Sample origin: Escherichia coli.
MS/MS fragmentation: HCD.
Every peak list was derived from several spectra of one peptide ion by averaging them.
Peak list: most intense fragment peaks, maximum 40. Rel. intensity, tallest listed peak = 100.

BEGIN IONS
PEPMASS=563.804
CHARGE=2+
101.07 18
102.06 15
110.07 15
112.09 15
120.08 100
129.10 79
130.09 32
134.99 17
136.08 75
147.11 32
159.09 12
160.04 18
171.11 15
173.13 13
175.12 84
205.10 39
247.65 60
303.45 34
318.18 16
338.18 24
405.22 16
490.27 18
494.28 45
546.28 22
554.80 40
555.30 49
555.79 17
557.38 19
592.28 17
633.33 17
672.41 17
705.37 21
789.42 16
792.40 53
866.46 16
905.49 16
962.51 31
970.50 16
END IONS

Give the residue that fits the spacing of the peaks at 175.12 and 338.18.
The gap amounts to 163.06; the matching residue is tyrosine (Y) at residue mass 163.06.

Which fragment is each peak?
mz,ion
175.12,y1+
338.18,y2+
494.28,y3+
490.27,y8++
205.10,b2+
318.18,b3+
405.22,b4+
633.33,b6+
789.42,b7+
592.28,y4-NH3+
705.37,y5-NH3+
792.40,y6-NH3+
905.49,y7-NH3+
962.51,y8-NH3+
554.80,precursor-H2O++
555.30,precursor-NH3++
171.11,GL internal
112.09,imm(R-NH3)
120.08,imm(F)
136.08,imm(Y)
555.79,precursor-NH3++ 13C

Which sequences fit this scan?
FGLSLDRYR - 99%

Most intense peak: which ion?
You are looking at imm(F) at m/z 120.08, which corresponds to the immonium ion of phenylalanine.

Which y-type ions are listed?
y1, y2, y3 and y8.